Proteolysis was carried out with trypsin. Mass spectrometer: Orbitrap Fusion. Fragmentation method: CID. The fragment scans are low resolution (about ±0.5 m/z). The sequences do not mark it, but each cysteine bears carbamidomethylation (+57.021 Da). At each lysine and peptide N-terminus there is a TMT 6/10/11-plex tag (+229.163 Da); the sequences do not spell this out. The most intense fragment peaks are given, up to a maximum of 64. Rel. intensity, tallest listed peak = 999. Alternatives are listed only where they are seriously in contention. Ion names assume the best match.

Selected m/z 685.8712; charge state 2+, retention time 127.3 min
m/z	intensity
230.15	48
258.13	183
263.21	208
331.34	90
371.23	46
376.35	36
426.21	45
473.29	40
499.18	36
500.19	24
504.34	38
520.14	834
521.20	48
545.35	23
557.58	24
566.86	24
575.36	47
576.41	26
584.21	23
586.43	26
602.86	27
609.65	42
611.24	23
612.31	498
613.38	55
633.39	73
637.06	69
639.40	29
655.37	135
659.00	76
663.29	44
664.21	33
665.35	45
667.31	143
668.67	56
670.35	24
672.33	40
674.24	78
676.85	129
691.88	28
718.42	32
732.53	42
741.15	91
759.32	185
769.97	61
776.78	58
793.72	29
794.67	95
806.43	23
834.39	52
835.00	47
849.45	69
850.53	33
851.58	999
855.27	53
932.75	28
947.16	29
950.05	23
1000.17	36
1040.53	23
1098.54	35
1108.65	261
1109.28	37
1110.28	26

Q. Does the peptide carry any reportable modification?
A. No, none to report.

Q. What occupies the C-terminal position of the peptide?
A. F (phenylalanine).

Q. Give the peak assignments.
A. {"y2 +PF": 263.21, "y4 +PC": 520.14, "y7 +APA": 759.32, "y10 +PAL": 1040.53, "b1 +T": 331.34, "b4 +PAL": 612.31, "b7 +APA": 851.58, "b9 +PC": 1108.65, "a5": 655.37, "precursor-H2O^2+": 676.85, "y4 M+1": 521.20, "b4 M+1": 613.38}

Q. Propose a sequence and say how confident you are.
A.
1. TPALAPAPCPF | 0.98

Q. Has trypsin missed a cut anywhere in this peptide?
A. It has none.

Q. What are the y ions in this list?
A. y2, y4, y7 and y10.